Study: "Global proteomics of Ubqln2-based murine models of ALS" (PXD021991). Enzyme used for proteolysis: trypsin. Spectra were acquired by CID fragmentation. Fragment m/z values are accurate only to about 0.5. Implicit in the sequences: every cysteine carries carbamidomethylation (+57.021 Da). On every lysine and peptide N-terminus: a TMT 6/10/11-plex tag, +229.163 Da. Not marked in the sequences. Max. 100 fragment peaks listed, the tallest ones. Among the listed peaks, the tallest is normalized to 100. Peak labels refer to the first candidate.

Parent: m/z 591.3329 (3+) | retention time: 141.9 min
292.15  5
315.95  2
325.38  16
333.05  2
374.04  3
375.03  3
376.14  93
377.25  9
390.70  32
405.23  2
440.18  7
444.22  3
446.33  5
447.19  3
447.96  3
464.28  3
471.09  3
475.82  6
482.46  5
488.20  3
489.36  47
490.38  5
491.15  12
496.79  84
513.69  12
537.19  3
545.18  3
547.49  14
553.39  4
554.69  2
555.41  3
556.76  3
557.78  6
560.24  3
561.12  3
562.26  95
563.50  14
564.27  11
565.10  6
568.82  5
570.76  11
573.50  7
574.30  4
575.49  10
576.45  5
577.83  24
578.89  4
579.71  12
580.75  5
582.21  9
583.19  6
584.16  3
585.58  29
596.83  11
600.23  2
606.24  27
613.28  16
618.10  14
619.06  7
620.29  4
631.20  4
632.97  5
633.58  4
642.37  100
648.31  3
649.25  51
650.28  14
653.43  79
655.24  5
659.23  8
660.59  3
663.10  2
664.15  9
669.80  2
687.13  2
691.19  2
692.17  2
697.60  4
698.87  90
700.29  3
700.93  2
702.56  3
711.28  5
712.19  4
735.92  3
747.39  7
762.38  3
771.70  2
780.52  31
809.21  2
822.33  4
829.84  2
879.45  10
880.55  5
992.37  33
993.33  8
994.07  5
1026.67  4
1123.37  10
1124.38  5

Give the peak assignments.
376.14 → y1 +K
489.36 → y2 +L
649.25 → y3 +C
325.38 → y3++
780.52 → y4 +M
390.70 → y4++
659.23 → b4
822.33 → b5 +Y
879.45 → b6 +G
992.37 → b7 +I
496.79 → b7++
1123.37 → b8 +M
562.26 → b8++
642.37 → b9++ +C
698.87 → b10++ +L
585.58 → parent-H2O+++
377.25 → y1 M+1
490.38 → y2 M+1
650.28 → y3 M+1
880.55 → b6 M+1
993.33 → b7 M+1
1124.38 → b8 M+1

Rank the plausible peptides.
TSLQYGIMCLK (almost certain)

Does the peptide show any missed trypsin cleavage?
Zero missed sites.